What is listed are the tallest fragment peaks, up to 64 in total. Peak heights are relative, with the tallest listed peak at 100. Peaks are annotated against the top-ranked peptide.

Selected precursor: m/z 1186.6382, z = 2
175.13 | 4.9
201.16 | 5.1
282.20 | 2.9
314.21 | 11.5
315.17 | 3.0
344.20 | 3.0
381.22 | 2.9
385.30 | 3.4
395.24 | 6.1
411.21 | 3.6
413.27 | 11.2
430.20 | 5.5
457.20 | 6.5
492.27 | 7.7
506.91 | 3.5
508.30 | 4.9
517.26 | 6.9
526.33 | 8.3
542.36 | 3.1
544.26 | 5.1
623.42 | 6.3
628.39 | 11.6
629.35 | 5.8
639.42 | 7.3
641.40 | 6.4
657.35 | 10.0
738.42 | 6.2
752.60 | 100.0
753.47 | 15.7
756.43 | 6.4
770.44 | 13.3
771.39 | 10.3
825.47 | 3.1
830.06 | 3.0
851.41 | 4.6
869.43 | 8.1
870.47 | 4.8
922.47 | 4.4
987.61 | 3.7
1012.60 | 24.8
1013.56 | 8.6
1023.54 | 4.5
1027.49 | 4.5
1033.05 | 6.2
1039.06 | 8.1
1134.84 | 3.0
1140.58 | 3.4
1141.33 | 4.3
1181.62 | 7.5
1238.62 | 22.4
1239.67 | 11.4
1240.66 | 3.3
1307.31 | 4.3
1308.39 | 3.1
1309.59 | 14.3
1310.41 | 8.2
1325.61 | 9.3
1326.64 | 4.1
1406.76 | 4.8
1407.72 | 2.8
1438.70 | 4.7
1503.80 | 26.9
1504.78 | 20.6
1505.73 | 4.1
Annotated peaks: y1 +R = 175.13 | y4 +PAS = 430.20 | y5 +S = 517.26 | y10 = 1012.60 | y12 +PE = 1238.62 | y13 +A = 1309.59 | y14 +P = 1406.76 | y15 +P = 1503.80 | y15(2+) = 752.60 | b2 +SL = 201.16 | b3 +L = 314.21 | b4 +V = 413.27 | b5 +L = 526.33 | b6 +D = 641.40 | b7 +E = 770.44 | b8 +V = 869.43 | b4-18 = 395.24 | b5-18 = 508.30 | b6-18 = 623.42 | b8-18 = 851.41 | a4 = 385.30 | b8 M+1 = 870.47 | y10 M+1 = 1013.56 | y12 M+1 = 1239.67 | y13 M+1 = 1310.41 | y14 M+1 = 1407.72 | y15 M+1 = 1504.78
Candidate peptides: {"SLLVLDEVPPAPEPPTSISPASR": "99%"}
Calculated monoisotopic mass: 2371.2635 Da
Precursor mass error: -0.7 ppm
Explained intensity: 64%

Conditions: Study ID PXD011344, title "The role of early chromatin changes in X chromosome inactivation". The material is from Mus musculus. Protease for the digest: trypsin. The instrument in this experiment was Orbitrap Fusion; ions were fragmented by HCD. MS2 resolution: low (0.5 m/z tolerance).